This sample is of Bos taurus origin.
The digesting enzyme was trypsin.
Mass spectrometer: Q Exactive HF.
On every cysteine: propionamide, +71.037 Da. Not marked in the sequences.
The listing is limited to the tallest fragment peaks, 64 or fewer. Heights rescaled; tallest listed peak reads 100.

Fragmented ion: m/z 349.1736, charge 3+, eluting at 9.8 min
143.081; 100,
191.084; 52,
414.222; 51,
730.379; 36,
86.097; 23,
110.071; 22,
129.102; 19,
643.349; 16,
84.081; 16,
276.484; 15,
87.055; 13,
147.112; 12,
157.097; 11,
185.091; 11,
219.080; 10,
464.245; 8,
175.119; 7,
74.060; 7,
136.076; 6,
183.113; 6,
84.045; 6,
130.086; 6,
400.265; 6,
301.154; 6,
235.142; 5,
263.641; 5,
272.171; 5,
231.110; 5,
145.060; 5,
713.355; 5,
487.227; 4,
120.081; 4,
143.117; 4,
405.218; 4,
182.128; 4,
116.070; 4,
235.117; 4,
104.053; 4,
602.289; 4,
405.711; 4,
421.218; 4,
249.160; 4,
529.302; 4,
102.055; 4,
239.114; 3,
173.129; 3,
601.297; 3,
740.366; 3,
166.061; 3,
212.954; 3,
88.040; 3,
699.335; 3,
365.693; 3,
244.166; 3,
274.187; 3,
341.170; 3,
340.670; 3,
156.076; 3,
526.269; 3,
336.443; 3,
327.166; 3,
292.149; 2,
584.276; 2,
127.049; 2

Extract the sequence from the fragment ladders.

For precursor m/z 349.1736 and charge 3+: neutral mass 1044.499 Da.

Here is the y series, read from the C-terminus and starting from water plus a proton (19.018):
y1 147.112: +128.094 = K
y2 244.166: +97.054 = P
y3 400.265: +156.099 = R
y4 529.302: +129.037 = E
y5 643.349: +114.047 = N
y6 730.379: +87.030 = S
Final y -> MH+: 315.13 = possibly E + W (order not shown)

The steps fix {315.13}SNERPK, where a mass stands for residues that they leave open.

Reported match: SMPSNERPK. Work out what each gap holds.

315.13: SMP, 315.125 by calculation
Calculated mass 1044.502 Da; observed 1044.499 Da.

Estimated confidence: secure, 99%
Assigned peaks: 74.060 y1++, 84.045 E-H2O immonium, 84.081 K-NH3 immonium, 87.055 N immonium, 102.055 E immonium, 104.053 M immonium, 129.102 y1-H2O, 130.086 y1-NH3, 147.112 y1, 191.084 a2, 219.080 b2, 244.166 y2, 276.484 y7+++, 365.693 y6++, 400.265 y3, 405.218 y7-H2O++, 405.711 y7-NH3++, 414.222 y7++, 487.227 internal-SNER, 529.302 y4, 584.276 internal-PSNER, 643.349 y5, 713.355 y6-NH3, 730.379 y6